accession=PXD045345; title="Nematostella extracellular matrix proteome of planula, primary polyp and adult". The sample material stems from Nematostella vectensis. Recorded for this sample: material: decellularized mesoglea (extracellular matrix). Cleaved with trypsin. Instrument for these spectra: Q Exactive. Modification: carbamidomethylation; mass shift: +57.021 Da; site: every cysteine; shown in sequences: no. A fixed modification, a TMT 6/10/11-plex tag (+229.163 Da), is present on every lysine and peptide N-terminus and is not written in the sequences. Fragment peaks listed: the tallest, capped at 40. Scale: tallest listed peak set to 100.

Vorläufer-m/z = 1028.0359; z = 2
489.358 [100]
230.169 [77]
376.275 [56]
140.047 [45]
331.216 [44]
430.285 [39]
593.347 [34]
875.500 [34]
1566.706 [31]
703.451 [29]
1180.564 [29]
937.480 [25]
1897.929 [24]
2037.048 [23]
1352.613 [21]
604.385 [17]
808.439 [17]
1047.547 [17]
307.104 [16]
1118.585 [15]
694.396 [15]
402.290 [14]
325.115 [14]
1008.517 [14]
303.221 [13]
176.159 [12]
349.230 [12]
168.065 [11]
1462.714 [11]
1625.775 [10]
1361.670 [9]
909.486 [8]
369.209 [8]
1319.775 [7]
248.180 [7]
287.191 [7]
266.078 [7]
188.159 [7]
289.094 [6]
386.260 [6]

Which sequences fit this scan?
- TVYTNEAGDGDVDIK (99%)

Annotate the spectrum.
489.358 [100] y2
230.169 [77] whole tag
376.275 [56] y1
140.047 [45] unassigned
331.216 [44] b1
430.285 [39] b2
593.347 [34] b3
875.500 [34] y6
1566.706 [31] b13
703.451 [29] y4
1180.564 [29] b9
937.480 [25] b6
1897.929 [24] unassigned
2037.048 [23] unassigned
1352.613 [21] b11
604.385 [17] y3
808.439 [17] b5
1047.547 [17] y8
307.104 [16] unassigned
1118.585 [15] y9
694.396 [15] b4
402.290 [14] a2
325.115 [14] unassigned
1008.517 [14] b7
303.221 [13] a1
176.159 [12] unassigned
349.230 [12] unassigned
168.065 [11] unassigned
1462.714 [11] y12
1625.775 [10] y13
1361.670 [9] y11
909.486 [8] a6
369.209 [8] unassigned
1319.775 [7] unassigned
248.180 [7] unassigned
287.191 [7] unassigned
266.078 [7] unassigned
188.159 [7] unassigned
289.094 [6] unassigned
386.260 [6] unassigned